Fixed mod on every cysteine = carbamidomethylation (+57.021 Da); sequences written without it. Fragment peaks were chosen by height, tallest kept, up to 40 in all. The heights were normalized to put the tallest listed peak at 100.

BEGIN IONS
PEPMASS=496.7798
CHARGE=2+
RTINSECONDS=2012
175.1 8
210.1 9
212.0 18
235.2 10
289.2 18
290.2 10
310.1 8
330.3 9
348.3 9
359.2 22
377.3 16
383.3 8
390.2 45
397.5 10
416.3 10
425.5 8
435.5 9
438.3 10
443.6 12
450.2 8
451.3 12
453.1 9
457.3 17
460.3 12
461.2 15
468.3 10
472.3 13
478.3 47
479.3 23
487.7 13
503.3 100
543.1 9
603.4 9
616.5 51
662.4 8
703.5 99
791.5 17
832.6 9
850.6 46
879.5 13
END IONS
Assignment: AAFSILTGGR
How sure: 99%
Next best: n/a
Molecular formula: C44H73N13O13
Precursor error: -0.0 ppm
Explained intensity: 57%
Bond coverage: 7 of 9
Residues the ladder does not order: none
Explained peaks: 175.1 y1, 289.2 y3, 290.2 b3, 359.2 b4-H2O, 377.3 b4, 390.2 y4, 472.3 b5-H2O, 487.7 precursor-H2O++, 503.3 y5, 603.4 b6, 616.5 y6, 703.5 y7, 850.6 y8

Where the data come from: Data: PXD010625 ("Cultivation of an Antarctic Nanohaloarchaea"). Conditions of this sample: run type: fraction series; organism: Candidatus Nanohaloarchaeum antarcticus with Halorubrum lacusprofundi (enrichment co-culture); material: cells (whole cell protein extract); extract: SDS-PAGE gel slice, in-gel trypsin digest; fraction: gel slice 175-315 kDa. Proteins were digested with trypsin. The instrument in this experiment was Orbitrap Fusion Lumos. MS2 resolution: low (0.5 m/z tolerance).